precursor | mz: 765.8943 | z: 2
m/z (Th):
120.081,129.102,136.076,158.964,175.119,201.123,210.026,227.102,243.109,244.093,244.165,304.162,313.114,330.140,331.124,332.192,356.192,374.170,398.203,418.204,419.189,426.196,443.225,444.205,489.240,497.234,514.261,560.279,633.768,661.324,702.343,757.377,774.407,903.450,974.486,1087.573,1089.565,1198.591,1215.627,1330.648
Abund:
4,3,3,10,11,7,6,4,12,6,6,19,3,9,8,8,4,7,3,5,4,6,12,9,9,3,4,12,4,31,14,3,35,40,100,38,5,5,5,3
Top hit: ISN(deam)QLAELTAANER - 0.95
Modifications: deamidation on N3
Formula: C63H107N19O25
Precursor error: +3.6 ppm
Explained intensity: 77%
Protein match: histidine kinase (NVIE_001040, A0A060HFY7)
Residues: 350-363
Taxon: Nitrososphaera viennensis
Residues whose order the peaks leave open: I1-S2
Labelled peaks: [(974.486, "y9"), (903.450, "y8"), (1087.573, "y10"), (774.407, "y7"), (661.324, "y6"), (304.162, "y2"), (560.279, "y5"), (443.225, "y8-H2O^2"), (175.119, "y1"), (444.205, "b4"), (489.240, "y4"), (331.124, "int SN(deam)Q"), (201.123, "b2"), (426.196, "b4-H2O"), (244.093, "int N(deam)Q"), (1198.591, "y11-NH3"), (418.204, "y3"), (1215.627, "y11"), (757.377, "b7"), (1330.648, "y12"), (313.114, "int SN(deam)Q-H2O")]

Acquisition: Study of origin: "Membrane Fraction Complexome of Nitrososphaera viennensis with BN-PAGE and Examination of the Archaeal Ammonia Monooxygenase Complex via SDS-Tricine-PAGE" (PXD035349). The sample derives from Nitrososphaera viennensis EN76. Conditions of this sample: strain: EN76; material: membrane fraction; medium: freshwater medium with ammonium chloride and pyruvate; setting: continuous bioreactor culture; extract: n-dodecyl-beta-D-maltoside solubilised membrane proteins, gel bands. Protease for the digest: trypsin. Which instrument? Q Exactive HF. Multiply charged fragments may be listed at their singly charged m/z, since the data were charge-deconvoluted.